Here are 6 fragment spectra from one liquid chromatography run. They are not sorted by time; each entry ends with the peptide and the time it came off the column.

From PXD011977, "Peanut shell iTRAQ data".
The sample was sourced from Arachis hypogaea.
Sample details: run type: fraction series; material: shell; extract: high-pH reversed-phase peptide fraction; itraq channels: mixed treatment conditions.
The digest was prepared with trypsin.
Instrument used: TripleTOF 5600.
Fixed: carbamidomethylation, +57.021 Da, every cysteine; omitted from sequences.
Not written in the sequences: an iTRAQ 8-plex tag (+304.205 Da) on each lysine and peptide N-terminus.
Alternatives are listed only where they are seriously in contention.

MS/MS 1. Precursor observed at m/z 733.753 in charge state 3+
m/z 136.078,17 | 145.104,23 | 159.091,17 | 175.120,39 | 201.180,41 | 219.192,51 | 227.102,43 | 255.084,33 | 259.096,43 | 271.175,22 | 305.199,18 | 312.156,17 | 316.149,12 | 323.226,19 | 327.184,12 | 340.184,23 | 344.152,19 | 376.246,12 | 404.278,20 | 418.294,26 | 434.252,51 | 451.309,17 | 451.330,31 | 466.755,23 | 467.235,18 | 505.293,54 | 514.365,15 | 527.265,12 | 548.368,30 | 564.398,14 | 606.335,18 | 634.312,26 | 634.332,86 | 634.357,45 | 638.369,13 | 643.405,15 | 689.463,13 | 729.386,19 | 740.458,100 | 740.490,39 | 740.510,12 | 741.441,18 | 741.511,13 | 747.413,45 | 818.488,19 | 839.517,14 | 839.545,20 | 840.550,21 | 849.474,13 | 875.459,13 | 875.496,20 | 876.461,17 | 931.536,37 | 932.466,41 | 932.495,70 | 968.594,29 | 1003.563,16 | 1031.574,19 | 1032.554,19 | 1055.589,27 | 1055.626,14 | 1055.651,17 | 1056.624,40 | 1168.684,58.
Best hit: EAEIQGVISEVPEIILR (high, 99%)
Labelled peaks:
740.46: y6
634.33: b3
932.50: b6
1168.68: y10
505.29: b2
434.25: b1
747.41: b4
175.12: y1
968.59: y8
340.18: int. PEI
271.18: y2-NH3
840.55: y7 13C
839.55: y7
1031.57: b7
606.34: a3
1003.56: a7
514.37: y4
643.41: y5
1055.63: y9
316.15: int. SEV
Retention time: 58.6 min

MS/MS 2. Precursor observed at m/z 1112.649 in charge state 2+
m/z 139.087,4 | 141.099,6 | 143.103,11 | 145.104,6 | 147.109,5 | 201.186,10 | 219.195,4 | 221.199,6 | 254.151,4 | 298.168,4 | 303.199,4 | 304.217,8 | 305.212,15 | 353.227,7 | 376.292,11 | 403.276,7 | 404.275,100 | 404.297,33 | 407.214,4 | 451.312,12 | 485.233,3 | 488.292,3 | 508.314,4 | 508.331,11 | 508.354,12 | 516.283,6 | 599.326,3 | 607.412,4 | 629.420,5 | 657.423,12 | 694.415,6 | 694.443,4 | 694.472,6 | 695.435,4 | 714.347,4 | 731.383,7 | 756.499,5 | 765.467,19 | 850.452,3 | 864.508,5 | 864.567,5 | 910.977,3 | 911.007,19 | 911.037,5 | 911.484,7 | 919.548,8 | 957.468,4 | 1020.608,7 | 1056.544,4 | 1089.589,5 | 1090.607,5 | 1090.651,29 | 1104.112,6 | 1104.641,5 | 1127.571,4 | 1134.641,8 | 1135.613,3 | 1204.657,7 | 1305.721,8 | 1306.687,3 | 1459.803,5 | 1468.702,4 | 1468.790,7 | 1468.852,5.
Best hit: VPGVVYTNPEVASVGK (high, 99%)
Labelled peaks:
404.28: b1
1090.65: y8
911.01: y15++
765.47: y5
305.21: cleaved tag
657.42: b4
451.31: y1
376.29: a1
508.33: y2
1134.64: b8
919.55: b6
1305.72: y10
1020.61: b7
1468.79: y11
1104.11: precursor-NH3++
516.28: int. PGVVY
756.50: b5
1459.80: b11
607.41: y3
254.15: int. PGV
694.44: y4
Retention time: 26.4 min

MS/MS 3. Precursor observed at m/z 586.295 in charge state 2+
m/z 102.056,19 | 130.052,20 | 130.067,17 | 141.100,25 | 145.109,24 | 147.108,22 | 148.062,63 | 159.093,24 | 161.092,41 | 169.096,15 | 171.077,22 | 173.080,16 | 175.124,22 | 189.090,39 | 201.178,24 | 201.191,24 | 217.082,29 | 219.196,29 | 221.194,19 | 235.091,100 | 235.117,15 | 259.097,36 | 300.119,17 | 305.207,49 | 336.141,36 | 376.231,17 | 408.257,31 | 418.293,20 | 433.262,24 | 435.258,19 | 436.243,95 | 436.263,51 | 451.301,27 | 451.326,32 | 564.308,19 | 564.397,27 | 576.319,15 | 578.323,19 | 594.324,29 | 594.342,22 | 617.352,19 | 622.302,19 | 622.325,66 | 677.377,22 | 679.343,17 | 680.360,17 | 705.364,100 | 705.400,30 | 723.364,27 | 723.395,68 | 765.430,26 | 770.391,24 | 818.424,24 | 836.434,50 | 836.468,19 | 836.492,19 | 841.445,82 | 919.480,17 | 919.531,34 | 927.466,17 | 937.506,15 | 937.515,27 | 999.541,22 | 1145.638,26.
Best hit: MWTLTSE (fairly high, 90%)
Labelled peaks:
235.09: y2
705.36: b3-H2O
622.33: b2
148.06: y1
336.14: y3
408.26: a1
217.08: y2-H2O
937.52: b5
159.09: immonium W
594.34: a2
130.05: y1-H2O
836.47: b4
102.06: immonium E
Retention time: 37.5 min

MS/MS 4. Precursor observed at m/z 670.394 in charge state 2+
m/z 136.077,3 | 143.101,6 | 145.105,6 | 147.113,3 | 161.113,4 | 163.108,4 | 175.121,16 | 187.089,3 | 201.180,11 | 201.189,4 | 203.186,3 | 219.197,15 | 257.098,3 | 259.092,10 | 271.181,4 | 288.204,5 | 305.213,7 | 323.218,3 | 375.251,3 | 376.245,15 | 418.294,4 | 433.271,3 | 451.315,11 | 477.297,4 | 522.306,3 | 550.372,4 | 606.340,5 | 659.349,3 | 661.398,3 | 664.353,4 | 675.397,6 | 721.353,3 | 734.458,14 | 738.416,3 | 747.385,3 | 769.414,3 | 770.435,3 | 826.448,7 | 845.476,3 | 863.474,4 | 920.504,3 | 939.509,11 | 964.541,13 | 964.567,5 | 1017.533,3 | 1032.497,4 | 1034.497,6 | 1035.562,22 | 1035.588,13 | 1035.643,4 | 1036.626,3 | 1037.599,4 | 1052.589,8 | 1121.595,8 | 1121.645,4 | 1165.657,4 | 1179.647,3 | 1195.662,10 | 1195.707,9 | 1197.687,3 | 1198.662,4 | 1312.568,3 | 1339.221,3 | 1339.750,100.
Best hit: ATEYGIILR (high, 99%)
Labelled peaks:
175.12: y1
376.25: b1
734.46: y6
964.54: y8
939.51: b6
1052.59: b7
305.21: cleaved tag
606.34: b3
288.20: y2
271.18: y2-NH3
477.30: b2
1165.66: b8
845.48: y7-H2O
136.08: immonium Y
661.40: precursor-H2O++
769.41: b4
Retention time: 26.4 min

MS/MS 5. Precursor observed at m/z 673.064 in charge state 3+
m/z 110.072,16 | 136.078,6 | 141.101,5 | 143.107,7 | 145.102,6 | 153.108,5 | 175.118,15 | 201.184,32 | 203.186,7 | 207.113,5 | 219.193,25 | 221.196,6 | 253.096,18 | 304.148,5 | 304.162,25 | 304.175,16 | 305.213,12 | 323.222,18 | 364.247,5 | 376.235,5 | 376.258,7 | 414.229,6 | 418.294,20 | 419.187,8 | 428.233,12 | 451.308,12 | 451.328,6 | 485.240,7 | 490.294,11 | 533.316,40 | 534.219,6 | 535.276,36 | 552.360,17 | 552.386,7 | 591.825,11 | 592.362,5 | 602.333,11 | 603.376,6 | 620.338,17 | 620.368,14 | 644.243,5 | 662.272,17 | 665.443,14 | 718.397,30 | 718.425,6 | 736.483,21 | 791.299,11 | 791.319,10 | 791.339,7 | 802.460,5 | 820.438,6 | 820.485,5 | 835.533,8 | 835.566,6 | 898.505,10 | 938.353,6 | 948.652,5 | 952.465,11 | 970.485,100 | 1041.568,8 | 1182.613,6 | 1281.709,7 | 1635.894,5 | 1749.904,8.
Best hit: ANLDHDVIVALTK (high, 99%)
Labelled peaks:
970.49: b6
535.28: b7++
718.40: b4
736.48: y4
552.36: y2
110.07: immonium H
665.44: y3
428.23: b5++
305.21: cleaved tag
490.29: b2
952.47: b6-H2O
591.83: b8++
1281.71: b9
835.57: y5
603.38: b3
948.65: y6
Retention time: 35.8 min

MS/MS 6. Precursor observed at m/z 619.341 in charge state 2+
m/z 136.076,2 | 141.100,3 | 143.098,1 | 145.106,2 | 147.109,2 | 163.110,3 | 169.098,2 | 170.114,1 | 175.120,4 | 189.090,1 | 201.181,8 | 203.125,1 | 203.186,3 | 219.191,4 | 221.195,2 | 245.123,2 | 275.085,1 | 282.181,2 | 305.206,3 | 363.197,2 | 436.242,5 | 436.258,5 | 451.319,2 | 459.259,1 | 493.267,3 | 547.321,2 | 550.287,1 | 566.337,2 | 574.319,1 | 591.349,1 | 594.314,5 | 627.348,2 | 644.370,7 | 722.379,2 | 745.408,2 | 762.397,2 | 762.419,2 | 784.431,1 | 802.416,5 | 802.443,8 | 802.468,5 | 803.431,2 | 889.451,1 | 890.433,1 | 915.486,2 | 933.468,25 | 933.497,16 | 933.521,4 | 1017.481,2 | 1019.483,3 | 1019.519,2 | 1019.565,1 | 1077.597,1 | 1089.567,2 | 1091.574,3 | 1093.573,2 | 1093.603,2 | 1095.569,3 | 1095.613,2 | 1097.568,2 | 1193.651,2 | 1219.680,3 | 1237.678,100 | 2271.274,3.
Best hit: MGTPALTSR (high, 99%)
Labelled peaks:
1237.68: precursor
802.44: y8
644.37: y6
594.31: b3
436.26: b1
175.12: y1
493.27: b2
762.42: b5
745.41: y7
245.12: y2-NH3
627.35: y6-NH3
363.20: y3
566.34: a3
547.32: y5
459.26: y4-NH3
784.43: y8-H2O
Retention time: 10.1 min